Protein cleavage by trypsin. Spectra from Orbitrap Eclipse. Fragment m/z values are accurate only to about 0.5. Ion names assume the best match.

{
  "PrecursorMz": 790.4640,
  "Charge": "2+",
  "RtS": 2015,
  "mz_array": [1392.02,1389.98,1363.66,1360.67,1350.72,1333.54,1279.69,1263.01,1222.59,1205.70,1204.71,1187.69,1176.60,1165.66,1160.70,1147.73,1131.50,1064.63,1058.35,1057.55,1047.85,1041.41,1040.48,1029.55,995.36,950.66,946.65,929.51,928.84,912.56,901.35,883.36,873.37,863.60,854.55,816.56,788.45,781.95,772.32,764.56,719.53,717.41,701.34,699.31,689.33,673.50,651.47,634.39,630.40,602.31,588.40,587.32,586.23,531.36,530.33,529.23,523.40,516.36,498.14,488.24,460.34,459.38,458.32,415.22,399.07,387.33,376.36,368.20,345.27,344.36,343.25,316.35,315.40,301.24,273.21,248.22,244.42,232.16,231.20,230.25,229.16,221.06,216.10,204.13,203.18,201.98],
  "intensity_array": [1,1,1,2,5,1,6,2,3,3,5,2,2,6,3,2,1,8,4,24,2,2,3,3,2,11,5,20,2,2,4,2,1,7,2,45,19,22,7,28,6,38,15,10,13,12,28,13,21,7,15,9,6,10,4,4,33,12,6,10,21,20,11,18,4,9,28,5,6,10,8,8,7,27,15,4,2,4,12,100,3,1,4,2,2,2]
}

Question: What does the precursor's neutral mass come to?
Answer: Using (m/z − 1.00728) × 2, the mass is 1578.913 Da.

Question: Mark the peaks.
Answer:
  376.36 y1
  523.40 y2
  651.47 y3
  764.56 y4
  863.60 y5
  950.66 y6
  1064.63 y7
  1165.66 y8
  1279.69 y9
  301.24 b1
  415.22 b2
  516.36 b3
  630.40 b4
  717.41 b5
  816.56 b6
  929.51 b7
  1057.55 b8
  1204.71 b9
  634.39 y3-NH3
  1147.73 y8-H2O
  912.56 b7-NH3
  1187.69 b9-NH3
  273.21 a1
  387.33 a2
  488.24 a3
  602.31 a4
  788.45 a6
  1029.55 a8
  1205.70 b9 13C

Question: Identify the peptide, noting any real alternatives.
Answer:
1. (+229.16)-ANTNSVIQFK(+229.16): firm, 99%

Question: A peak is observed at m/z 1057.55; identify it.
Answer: m/z 1057.55 = b8; the first 8 residues (ANTNSVIQ), charge 1+.

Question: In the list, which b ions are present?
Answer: b1, b2, b3, b4, b5, b6, b7, b8 and b9.

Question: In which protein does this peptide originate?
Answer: Beta-1,4 N-acetylgalactosaminyltransferase 2 (B4galnt2, Q09199), residues 487 to 496.

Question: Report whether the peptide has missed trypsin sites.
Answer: None were missed.